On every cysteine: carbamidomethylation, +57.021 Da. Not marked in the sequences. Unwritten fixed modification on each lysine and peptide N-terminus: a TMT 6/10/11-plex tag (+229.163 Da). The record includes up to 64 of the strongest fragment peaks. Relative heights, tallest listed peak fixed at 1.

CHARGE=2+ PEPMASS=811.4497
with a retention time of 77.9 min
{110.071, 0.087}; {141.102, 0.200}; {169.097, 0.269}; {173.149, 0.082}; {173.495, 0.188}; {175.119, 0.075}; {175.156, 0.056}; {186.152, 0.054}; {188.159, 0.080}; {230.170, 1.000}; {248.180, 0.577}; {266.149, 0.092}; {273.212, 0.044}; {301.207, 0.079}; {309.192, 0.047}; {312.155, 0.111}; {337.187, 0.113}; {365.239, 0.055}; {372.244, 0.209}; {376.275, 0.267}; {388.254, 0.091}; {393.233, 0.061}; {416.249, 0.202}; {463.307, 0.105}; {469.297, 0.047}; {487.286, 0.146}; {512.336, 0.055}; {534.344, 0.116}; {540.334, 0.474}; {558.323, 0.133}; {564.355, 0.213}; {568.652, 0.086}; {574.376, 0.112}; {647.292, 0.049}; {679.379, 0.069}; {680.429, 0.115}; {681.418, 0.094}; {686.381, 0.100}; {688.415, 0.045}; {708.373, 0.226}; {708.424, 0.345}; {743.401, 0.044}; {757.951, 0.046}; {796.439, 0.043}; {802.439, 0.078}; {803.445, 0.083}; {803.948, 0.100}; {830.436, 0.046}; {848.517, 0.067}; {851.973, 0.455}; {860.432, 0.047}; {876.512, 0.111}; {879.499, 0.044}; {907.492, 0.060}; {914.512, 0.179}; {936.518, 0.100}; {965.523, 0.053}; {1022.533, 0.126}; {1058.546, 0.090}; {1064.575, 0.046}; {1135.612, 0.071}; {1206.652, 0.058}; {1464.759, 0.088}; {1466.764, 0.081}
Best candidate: WAAQGSLDTSK
Reliability: 99%
Runners-up: none in contention
PTMs: only the fixed ones | Chemical formula: C66[13C]8H118N16[15N]2O22 | Monoisotopic mass: 1620.8877 Da | Precursor error: -1.8 ppm | Explained intensity: 33% | Bond coverage: 10 of 10 | Neutral mass: 1620.885 Da | Order not fixed by the main ion series: none
Peak assignments:
376.275  y1 +K
463.307  y2 +S
564.355  y3 +T
679.379  y4 +D
879.499  y6 +SL
936.518  y7 +G
1064.575  y8 +Q
1135.612  y9 +A
1206.652  y10 +A
416.249  b1 +W
487.286  b2 +A
558.323  b3 +A
686.381  b4 +Q
743.401  b5 +G
830.436  b6 +S
1058.546  b8 +LD
388.254  a1
802.439  precursor-H2O^2
230.170  cleaved tag

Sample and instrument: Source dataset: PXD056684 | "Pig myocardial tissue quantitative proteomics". The biological material was derived from Sus scrofa domesticus. The sample: strain: Large White; material: myocardial tissue. Digestion enzyme: trypsin. Instrument: Orbitrap Fusion (fragmentation by HCD).